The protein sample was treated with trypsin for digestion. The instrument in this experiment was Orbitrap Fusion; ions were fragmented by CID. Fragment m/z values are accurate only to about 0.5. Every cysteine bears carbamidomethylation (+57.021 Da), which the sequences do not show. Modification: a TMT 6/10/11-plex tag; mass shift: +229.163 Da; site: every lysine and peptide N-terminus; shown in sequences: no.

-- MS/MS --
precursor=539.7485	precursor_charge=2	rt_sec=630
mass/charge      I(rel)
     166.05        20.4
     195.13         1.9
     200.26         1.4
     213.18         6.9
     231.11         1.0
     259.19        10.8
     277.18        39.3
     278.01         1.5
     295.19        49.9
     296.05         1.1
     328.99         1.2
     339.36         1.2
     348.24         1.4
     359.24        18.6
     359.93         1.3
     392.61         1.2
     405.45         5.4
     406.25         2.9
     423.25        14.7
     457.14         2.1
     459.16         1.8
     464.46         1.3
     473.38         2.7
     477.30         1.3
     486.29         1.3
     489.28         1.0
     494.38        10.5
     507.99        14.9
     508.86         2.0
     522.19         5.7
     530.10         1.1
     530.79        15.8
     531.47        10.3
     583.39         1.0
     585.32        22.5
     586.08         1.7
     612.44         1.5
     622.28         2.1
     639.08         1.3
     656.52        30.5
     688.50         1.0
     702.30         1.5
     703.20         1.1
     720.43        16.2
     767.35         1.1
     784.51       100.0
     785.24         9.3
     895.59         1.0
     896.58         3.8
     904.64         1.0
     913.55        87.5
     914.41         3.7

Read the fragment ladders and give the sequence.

Precursor m/z 539.7485 at 2+ works out to 1077.482 Da neutral mass.

y series read C-terminus first; origin at water plus a proton (19.018):
y1 166.05: +147.03 = maybe F, or M(+15.99)
y2 295.19: +129.14 = E
y3 423.25: +128.06 = Q
y4 494.38: +71.13 = A
y6 720.43: +226.05 = maybe E + P, or L/I + L/I; order not shown
The gap from the last y ion to the whole peptide (MH+) is 358.06, which corresponds to E with the terminal +229.16

Starting from a proton (1.007), the b series reads from the N-terminus:
b1 359.24: +358.23 = E with the terminal +229.16
b3 585.32: +226.08 = maybe E + P, or L/I + L/I; order not shown
b4 656.52: +71.20 = A
b5 784.51: +127.99 = Q
b6 913.55: +129.04 = E
From the final b ion to the whole peptide (MH+ minus water): 146.93 = maybe F, or M(+15.99)

These steps get as far as E<226.08>AQE<147.03>, leaving the gaps open.

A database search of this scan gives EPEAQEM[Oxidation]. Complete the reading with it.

The gap of 226.08 is PE, calculated 226.095.
The gap of 147.03 is M[Oxidation], calculated 147.035.
Its calculated mass is 1077.485 Da, and the precursor gives 1077.482.

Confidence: 99%
Explained peaks: y1 (166.05), y2 (295.19), y3 (423.25), y4 (494.38), y6 (720.43), b1 (359.24), b3 (585.32), b4 (656.52), b5 (784.51), b6 (913.55), y2-H2O (277.18), b6-NH3 (896.58), precursor-H2O 2+ (530.79), b6 isotope (914.41)